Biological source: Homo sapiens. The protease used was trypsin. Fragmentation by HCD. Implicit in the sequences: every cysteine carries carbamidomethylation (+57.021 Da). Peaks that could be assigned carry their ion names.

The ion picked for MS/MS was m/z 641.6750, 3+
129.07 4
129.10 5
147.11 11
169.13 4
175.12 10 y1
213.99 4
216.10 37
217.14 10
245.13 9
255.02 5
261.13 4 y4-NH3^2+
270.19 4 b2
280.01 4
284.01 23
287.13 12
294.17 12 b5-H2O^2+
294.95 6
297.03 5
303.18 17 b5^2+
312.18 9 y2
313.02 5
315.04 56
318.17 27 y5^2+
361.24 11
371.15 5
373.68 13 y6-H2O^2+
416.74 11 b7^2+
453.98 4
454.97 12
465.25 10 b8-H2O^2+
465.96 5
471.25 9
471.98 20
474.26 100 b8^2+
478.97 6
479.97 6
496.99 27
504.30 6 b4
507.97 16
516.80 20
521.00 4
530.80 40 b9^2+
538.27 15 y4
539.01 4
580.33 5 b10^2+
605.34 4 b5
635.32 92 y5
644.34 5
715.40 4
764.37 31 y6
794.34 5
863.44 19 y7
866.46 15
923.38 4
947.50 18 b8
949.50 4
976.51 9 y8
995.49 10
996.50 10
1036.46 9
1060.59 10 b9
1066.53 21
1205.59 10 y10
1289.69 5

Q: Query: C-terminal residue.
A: Arginine, symbol R.

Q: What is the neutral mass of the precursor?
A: From (m/z − 1.00728) × 3 we get 1922.003 Da.

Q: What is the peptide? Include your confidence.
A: RIPHTINDLVEPPEHR
Estimated confidence: 99%
Close rivals: none found

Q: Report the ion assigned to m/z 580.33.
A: For m/z 580.33, the assignment is b10^2+: the first 10 residues (RIPHTINDLV), charge 2+.

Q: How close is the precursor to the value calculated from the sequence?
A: The deviation from the calculated m/z of 641.6780 is -4.7 ppm.

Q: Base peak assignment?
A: m/z 474.26 is labelled b8^2+, which refers to the first 8 residues (RIPHTIND), charge 2+.